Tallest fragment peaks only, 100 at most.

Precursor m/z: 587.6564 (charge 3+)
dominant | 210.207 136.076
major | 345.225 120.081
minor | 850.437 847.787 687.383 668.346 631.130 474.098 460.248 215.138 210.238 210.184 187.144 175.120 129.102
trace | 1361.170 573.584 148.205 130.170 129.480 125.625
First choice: ETINNLLLYNIDLGR (prob. 0.90)
Modifications: none; Calculated monoisotopic mass: 1759.9468 Da; Error: +0.3 ppm; Share of listed intensity explained: 49%; From protein: Ribosomal protein L11 methyltransferase (prmA, P54460); Location: 83-97; Taxon: Bacillus subtilis; Observed mass: 1759.947 Da; Residues the ladder does not order: E1-L8, N10-I11, L13-G14
Assignments:
- 136.076: Imm-Y
- 175.120: y1
- 187.144: internal TI-CO
- 215.138: internal TI
- 345.225: y3
- 460.248: y4
- 687.383: y6
- 850.437: y7

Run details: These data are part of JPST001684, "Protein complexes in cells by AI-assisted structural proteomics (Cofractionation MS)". The biological material was derived from Bacillus subtilis subsp. subtilis str. 168. Experimental condition: strain: 168. The peptides come from proteins digested with trypsin. Acquired on Q Exactive.